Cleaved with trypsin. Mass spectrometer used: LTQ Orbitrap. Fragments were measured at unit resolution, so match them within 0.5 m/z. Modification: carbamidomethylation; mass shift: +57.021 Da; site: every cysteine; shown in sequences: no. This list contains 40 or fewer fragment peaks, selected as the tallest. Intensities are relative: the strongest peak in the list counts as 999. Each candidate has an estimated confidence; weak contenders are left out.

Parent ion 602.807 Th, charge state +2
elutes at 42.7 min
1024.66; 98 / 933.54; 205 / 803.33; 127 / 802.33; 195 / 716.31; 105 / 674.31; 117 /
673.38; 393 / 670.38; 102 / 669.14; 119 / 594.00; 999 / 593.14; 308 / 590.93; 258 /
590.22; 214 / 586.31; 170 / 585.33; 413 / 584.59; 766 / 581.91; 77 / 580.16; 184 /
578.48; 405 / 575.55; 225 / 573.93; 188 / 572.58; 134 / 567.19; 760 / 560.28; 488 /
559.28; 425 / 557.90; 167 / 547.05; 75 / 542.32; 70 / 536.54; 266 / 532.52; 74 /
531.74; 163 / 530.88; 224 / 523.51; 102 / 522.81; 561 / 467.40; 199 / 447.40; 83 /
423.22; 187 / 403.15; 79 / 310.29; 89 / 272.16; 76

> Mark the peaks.
310.29 (y2 +ER(+6.02)); 423.22 (y3 +L); 536.54 (y4 +L); 673.38 (y5 +H); 802.33 (y6 +E); 933.54 (y7 +M); 467.40 (y7²⁺); 567.19 (y9²⁺ +AE); 272.16 (b3 +AAE); 403.15 (b4 +M); 669.14 (b6 +EH); 1024.66 (b9 +LLE); 594.00 (precursor-H2O²⁺); 674.31 (y5 iso1); 803.33 (y6 iso1)

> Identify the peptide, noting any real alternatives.
- AAEMEHLLER(+6.02), firm, 99%

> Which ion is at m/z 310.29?
m/z 310.29 = y2; the last 2 residues (ER), charge 1+.

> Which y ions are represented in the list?
y2, y3, y4, y5, y6, y7 and y9.

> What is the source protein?
E3 ubiquitin-protein ligase synoviolin (Syvn1, Q9DBY1), residues 71 to 80.